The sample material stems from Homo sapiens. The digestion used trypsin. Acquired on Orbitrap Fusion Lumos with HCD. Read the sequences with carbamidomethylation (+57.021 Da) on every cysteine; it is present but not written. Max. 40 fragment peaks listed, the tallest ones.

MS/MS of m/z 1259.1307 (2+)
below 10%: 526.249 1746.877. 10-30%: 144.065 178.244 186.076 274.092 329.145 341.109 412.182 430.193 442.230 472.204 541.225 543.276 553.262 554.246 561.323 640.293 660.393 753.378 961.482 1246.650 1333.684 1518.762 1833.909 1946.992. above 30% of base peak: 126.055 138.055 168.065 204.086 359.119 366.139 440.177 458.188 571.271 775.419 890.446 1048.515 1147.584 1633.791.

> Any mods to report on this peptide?
Yes. The peptide carries the following: deamidation on N9 and deamidation on N17.

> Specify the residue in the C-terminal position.
Lysine, symbol K.

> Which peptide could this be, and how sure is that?
ENDVIISIN(+0.98)GQSVVSAN(+0.98)DVSDVIK (99%)

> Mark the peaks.
* 329.15 = internal NDV
* 341.11 = b3-H2O+
* 359.12 = b3+
* 430.19 = a4+
* 440.18 = b4-H2O+
* 442.23 = internal NDVI
* 458.19 = b4+
* 543.28 = a5+
* 553.26 = b5-H2O+
* 554.25 = b5-NH3+
* 561.32 = y5+
* 571.27 = b5+
* 660.39 = y6+
* 753.38 = b7-H2O+
* 775.42 = y7+
* 890.45 = y8+
* 961.48 = y9+
* 1048.52 = y10+
* 1147.58 = y11+
* 1246.65 = y12+
* 1333.68 = y13+
* 1518.76 = y15+
* 1633.79 = y16+
* 1746.88 = y17+
* 1833.91 = y18+
* 1946.99 = y19+

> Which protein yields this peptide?
Serine protease HTRA1 (HTRA1, Q92743), residues 430 to 453.

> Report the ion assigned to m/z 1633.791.
For m/z 1633.791, the assignment is y16+: the last 16 residues (NGQSVVSANDVSDVIK), charge 1+.

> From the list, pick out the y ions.
y5, y6, y7, y8, y9, y10, y11, y12, y13, y15, y16, y17, y18 and y19.